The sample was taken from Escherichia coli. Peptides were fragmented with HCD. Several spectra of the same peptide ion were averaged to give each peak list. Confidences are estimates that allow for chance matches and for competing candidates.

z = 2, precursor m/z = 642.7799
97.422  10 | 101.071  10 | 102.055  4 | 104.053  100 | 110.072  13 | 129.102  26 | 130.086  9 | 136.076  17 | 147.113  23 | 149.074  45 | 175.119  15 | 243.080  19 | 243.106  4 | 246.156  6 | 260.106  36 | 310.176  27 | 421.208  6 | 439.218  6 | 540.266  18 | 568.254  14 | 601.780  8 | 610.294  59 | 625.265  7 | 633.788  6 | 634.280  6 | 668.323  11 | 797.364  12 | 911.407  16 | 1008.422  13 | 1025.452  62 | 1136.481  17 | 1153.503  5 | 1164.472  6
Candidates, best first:
1) MQNNEQTEYK | almost certain
PTMs: none; Molecular formula: C52H81N15O21S; Bond coverage: 9 of 9; Species: Escherichia coli; Residues whose order the peaks leave open: none
Matched peaks: 101.071 [imm. Q], 102.055 [imm. E], 104.053 [imm. M], 129.102 [y1-18], 130.086 [y1-17], 136.076 [imm. Y], 147.113 [y1], 243.080 [b2-17], 243.106 [internal QN], 260.106 [b2], 310.176 [y2], 421.208 [y3-18], 439.218 [y3], 540.266 [y4], 568.254 [y9-18(2+)], 668.323 [y5], 797.364 [y6], 911.407 [y7], 1008.422 [y8-17], 1025.452 [y8], 1136.481 [y9-17], 1153.503 [y9]